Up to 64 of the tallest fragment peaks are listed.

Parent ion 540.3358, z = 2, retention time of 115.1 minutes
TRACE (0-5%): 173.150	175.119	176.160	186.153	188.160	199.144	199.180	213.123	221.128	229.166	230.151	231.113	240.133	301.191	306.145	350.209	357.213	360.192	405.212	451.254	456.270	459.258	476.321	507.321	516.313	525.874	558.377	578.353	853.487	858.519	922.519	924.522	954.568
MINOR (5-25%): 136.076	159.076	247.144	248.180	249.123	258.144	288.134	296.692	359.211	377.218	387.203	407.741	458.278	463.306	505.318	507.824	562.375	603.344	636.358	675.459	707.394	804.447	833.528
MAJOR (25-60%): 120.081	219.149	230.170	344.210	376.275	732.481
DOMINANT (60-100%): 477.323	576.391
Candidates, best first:
  VFTGVVTK[+229.1629]	99%
Modified residues: a TMT 6/10/11-plex tag on K8; Chemical formula: C48[13C]4H87N10[15N]O13; Explained intensity: 73%; From protein: Cell division cycle and apoptosis regulator protein 1 (CCAR1, Q8IX12); Residues: 149-156; Species: Homo sapiens; Residues whose order the peaks leave open: V1-F2
Labelled peaks: 120.081 [immonium F], 159.076 [internal TG], 199.144 [internal VV], 219.149 [a2+], 221.128 [internal FT-CO], 230.170 [cleaved tag], 231.113 [internal FT-H2O], 240.133 [internal TGV-H2O], 247.144 [b2+], 249.123 [internal FT], 258.144 [internal TGV], 288.134 [internal FTG-H2O], 306.145 [internal FTG], 357.213 [internal TGVV], 376.275 [y1+], 377.218 [a4+], 387.203 [b4-H2O+], 405.212 [b4+], 477.323 [y2+], 558.377 [y3-H2O+], 576.391 [y3+], 603.344 [b6+], 675.459 [y4+], 732.481 [y5+], 833.528 [y6+]

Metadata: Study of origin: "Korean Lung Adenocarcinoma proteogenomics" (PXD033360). Species: Homo sapiens. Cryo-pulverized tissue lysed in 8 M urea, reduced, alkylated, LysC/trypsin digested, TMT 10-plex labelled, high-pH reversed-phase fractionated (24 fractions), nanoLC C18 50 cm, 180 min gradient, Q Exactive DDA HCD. Recorded for this sample: material: lung tissue; clinical group: never-smoker lung adenocarcinoma without EGFR or ALK alteration; extract: tryptic peptides, high-pH reversed-phase fraction, global proteome; fraction: 9. Protease for the digest: trypsin. Measured on Q Exactive (HCD).